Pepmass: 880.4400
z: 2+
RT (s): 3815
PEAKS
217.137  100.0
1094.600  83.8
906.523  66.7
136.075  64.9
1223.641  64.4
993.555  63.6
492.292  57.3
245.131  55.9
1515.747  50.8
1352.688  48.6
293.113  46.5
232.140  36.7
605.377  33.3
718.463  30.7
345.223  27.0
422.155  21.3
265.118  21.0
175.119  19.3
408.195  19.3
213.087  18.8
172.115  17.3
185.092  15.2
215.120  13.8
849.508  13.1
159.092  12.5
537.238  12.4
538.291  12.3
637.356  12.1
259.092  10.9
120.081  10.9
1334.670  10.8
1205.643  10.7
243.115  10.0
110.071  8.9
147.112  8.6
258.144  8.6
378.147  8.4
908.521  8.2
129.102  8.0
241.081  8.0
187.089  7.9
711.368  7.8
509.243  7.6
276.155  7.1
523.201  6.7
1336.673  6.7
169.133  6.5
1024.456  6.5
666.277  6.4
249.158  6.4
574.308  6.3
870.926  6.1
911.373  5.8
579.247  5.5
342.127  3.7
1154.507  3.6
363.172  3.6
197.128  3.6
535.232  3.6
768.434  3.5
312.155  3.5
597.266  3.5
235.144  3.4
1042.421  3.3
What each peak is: 120.081 imm(F); 136.075 imm(Y); 175.119 y1; 217.137 a2; 232.140 y2; 241.081 EE-H2O internal; 245.131 b2; 259.092 EE internal; 265.118 YE-CO internal; 293.113 YE internal; 345.223 y3; 408.195 b3; 422.155 YEE internal; 492.292 y4; 509.243 a4; 523.201 YEET internal; 537.238 b4; 605.377 y5; 666.277 b5; 718.463 y6; 849.508 y7; 906.523 y8; 911.373 b8; 993.555 y9; 1042.421 b9; 1094.600 y10; 1205.643 y11-H2O; 1223.641 y11; 1334.670 y12-H2O; 1352.688 y12; 1515.747 y13
Peptide: MIYEETSGMLLFLGR (prob. 99%)
Modified residues: none; Chemical formula: C79H126N18O23S2; Calculated mass: 1758.8685 Da; Error: -1.7 ppm; Protein match: Protein Z-dependent protease inhibitor (SERPINA10, Q9UK55); Precursor neutral mass: 1758.865 Da

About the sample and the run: The sample is from Homo sapiens. For these spectra the fragmentation method was HCD.